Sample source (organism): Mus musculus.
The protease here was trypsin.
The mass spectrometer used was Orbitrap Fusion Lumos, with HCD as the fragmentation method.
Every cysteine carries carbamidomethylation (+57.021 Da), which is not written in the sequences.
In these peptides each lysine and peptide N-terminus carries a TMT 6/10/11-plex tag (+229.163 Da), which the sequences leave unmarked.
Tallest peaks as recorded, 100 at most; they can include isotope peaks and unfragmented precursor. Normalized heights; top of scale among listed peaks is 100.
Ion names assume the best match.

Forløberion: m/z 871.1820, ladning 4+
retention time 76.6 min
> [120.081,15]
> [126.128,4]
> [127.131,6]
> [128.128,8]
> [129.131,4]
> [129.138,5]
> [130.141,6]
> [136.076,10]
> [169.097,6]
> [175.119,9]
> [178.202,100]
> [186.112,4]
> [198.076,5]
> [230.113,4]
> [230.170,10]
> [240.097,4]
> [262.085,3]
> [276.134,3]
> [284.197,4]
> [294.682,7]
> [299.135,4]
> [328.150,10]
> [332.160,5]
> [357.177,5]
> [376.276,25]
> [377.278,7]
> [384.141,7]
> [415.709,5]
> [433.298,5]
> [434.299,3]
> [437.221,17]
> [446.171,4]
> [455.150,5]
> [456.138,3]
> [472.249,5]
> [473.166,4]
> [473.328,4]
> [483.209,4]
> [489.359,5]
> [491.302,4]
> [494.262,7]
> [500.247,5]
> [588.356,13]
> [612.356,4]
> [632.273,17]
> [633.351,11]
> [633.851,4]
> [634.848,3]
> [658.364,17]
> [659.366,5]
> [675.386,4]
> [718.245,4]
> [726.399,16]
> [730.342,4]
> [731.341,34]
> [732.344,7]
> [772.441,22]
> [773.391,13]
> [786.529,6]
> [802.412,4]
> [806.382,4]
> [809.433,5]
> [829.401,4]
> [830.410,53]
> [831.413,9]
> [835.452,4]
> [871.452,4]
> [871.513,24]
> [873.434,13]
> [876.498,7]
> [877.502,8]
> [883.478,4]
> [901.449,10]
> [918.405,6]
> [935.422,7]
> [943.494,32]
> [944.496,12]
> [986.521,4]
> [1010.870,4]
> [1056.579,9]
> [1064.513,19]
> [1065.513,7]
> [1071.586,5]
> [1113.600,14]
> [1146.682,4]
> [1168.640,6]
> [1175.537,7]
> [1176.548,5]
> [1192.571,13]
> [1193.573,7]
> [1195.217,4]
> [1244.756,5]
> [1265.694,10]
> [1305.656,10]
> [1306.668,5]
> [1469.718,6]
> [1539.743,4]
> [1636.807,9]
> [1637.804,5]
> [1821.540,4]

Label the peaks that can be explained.
175.119 y1
658.364 y6
773.391 y7
901.449 y8
1064.513 y9
1192.571 y10
1305.656 y11
1539.743 y13
1636.807 y14
632.273 b4
731.341 b5
830.410 b6
943.494 b7
1056.579 b8
1113.600 b9
1175.537 y10-NH3
802.412 a6
284.197 int IIG
332.160 int PAY
120.081 immonium F
136.076 immonium Y
230.170 whole tag
126.128 tag reporter
127.131 tag reporter
128.128 tag reporter
129.131 tag reporter
129.138 tag reporter
130.141 tag reporter
659.366 y6 13C
732.344 b5 13C
831.413 b6 13C
944.496 b7 13C
1065.513 y9 13C
1176.548 y10-NH3 13C
1193.573 y10 13C
1306.668 y11 13C
1637.804 y14 13C

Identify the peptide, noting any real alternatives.
DGDDVVIIGLFQGDGDPAYLQYQDAANNLR
Assignment confidence: very strong

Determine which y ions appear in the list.
y1, y6, y7, y8, y9, y10, y11, y13 and y14.

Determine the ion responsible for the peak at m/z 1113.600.
Ion b9 is the peak at m/z 1113.600: the first 9 residues (DGDDVVIIG), charge 1+.

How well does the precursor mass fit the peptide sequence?
The mass error is -0.3 ppm, as the calculated m/z is 871.1823.

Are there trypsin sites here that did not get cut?
None.